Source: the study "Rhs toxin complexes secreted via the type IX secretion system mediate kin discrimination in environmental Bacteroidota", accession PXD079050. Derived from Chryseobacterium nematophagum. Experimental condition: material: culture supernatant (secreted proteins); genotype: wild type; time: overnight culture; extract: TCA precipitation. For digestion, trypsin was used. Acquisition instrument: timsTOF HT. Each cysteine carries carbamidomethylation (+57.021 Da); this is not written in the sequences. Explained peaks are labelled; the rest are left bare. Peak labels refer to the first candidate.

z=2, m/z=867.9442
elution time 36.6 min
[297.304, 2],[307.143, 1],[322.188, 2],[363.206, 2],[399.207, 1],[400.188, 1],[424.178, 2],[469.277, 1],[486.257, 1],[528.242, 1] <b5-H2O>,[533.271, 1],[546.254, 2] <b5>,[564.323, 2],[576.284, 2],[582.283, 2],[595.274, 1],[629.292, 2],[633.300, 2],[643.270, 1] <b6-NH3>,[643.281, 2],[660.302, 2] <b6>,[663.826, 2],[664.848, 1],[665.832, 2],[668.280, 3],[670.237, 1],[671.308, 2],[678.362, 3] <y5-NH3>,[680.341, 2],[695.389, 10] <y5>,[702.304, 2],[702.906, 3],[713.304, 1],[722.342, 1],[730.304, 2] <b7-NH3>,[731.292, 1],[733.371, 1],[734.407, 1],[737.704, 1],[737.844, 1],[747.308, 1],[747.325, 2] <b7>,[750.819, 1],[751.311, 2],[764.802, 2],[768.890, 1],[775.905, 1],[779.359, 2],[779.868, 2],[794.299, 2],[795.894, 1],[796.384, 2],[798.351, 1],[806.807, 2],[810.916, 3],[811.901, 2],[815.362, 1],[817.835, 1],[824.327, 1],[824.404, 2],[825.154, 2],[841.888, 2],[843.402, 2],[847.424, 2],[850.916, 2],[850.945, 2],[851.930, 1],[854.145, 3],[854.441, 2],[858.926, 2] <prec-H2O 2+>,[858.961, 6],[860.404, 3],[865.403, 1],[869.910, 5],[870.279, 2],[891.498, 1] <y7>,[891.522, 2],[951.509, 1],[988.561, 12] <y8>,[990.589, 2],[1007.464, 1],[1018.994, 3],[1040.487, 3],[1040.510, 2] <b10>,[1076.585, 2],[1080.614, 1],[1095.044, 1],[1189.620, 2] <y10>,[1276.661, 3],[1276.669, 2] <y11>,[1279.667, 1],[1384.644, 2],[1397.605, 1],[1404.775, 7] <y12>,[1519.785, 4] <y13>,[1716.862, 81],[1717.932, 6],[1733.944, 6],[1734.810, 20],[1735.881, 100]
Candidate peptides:
  QSDKSNSPPVPIFYR, 90%
Mods: none | Calculated mass: 1733.8737 Da | Precursor mass error: +0.1 ppm | Backbone bonds with an ion: 8 of 14 | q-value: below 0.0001 | Precursor neutral mass: 1733.874 Da